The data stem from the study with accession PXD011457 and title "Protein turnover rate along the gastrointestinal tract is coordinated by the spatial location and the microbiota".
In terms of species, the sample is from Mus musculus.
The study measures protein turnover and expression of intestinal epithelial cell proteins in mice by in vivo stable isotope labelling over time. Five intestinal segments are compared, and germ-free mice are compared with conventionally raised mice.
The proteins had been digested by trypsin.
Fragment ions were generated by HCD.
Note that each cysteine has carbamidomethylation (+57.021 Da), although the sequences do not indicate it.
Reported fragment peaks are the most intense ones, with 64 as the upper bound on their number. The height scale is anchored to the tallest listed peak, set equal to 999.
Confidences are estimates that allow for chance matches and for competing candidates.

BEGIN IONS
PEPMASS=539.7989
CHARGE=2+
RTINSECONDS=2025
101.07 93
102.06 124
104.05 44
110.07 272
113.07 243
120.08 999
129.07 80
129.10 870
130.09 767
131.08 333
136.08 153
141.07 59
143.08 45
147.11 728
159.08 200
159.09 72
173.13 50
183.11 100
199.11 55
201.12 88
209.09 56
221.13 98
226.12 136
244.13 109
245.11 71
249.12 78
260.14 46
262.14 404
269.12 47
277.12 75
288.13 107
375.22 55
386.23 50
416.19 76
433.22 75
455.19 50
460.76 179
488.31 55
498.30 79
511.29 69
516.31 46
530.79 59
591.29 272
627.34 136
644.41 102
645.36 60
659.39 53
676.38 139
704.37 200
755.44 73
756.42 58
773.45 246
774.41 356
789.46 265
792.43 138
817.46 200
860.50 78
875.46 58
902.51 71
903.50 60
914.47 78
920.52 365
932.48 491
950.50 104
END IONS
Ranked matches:
- GTFERLLDK (confidence 99%)
Modifications: none; Theoretical neutral mass: 1077.5819 Da; Matched intensity: 75%; Bond coverage: 8 of 8; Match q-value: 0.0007; Source protein: Hepatocyte growth factor-regulated tyrosine kinase substrate (Hgs, Q99LI8); Protein positions: 6-14; Taxon: Mus musculus; Observed mass: 1077.583 Da
Identified fragments: immonium F (120.08), y1-H2O (129.10), y1-NH3 (130.09), y1 (147.11), b8 (932.48), y2 (262.14), y7 (920.52), a2 (131.08), b5 (591.29), a7 (789.46), y6 (773.45), b7 (817.46), b6 (704.37), b2 (159.08), y7++ (460.76), a6 (676.38), immonium E (102.06), y2-H2O (244.13), b3-H2O (288.13), y5 (644.41), internal-TF-CO (221.13), internal-RLLD (498.30), b8-H2O (914.47), internal-TF (249.12), internal-FER (433.22), internal-FE (277.12), y6-H2O (755.44), y7-H2O (902.51), y2-NH3 (245.11), y8++ (511.29), y7-NH3 (903.50), b2-H2O (141.07), p-H2O++ (530.79), y6-NH3 (756.42), y3 (375.22), y4 (488.31)